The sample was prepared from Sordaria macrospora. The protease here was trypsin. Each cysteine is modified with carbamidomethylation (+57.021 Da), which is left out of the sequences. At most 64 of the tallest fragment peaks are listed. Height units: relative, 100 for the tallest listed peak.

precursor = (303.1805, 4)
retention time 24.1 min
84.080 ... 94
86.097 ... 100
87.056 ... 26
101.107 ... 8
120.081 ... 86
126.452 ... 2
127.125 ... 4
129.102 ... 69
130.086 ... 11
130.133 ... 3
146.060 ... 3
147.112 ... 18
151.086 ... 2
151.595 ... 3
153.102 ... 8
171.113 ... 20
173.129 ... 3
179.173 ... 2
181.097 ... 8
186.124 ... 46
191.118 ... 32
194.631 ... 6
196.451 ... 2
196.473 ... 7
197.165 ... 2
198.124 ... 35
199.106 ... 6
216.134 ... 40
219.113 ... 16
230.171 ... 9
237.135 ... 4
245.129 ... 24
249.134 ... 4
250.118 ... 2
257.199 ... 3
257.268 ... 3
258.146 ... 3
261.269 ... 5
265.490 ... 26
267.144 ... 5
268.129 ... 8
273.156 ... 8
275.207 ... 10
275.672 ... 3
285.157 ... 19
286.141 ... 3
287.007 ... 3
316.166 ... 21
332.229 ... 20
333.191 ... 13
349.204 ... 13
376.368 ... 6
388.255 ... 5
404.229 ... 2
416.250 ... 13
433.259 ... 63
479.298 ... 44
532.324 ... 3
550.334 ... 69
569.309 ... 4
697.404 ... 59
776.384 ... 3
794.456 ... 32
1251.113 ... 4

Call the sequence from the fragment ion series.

Precursor at m/z 303.1805 and 4+, hence neutral mass 1208.693 Da.

y ladder (C-terminus first), start = water + proton (19.018):
y1 147.112: +128.094 = K
y2 275.207: +128.095 = K
y3 332.229: +57.022 = G
y4 479.298: +147.069 = F
y5 550.334: +71.036 = A
y6 697.404: +147.070 = F
y7 794.456: +97.052 = P
Delta mass, final y ion to intact peptide (MH+): 415.24 = an unresolved gap

We read the b series from the N-terminus, starting from a proton (1.007):
b2 216.134: +215.127 = perhaps K + S (order unknown)
b4 416.250: +200.116 = perhaps L/I + S, or T + V (order unknown)

These singly charged ions give only part of the sequence: [215.127][200.116]PFAFGKK.

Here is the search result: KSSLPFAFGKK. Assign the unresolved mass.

215.127: KS, 215.127 by calculation
200.116: SL, 200.116 by calculation
Peptide mass: 1208.692 Da (calculated).

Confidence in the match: high, 99%
Explained peaks: immonium K-NH3 = 84.080, immonium L/I = 86.097, a1 = 101.107, immonium F = 120.081, y1-H2O = 129.102, y1-NH3 = 130.086, y1 = 147.112, int GK = 186.124, int FA-CO = 191.118, b2-H2O = 198.124, b2-NH3 = 199.106, b2 = 216.134, int FA = 219.113, int PF = 245.129, y2-H2O = 257.199, y7+++ = 265.490, y2 = 275.207, y5++ = 275.672, b3-H2O = 285.157, b3-NH3 = 286.141, int PFA = 316.166, y3 = 332.229, int FGK = 333.191, y6++ = 349.204, a4 = 388.255, int AFGK = 404.229, b4 = 416.250, y4 = 479.298, y5 = 550.334, y6 = 697.404, y7 = 794.456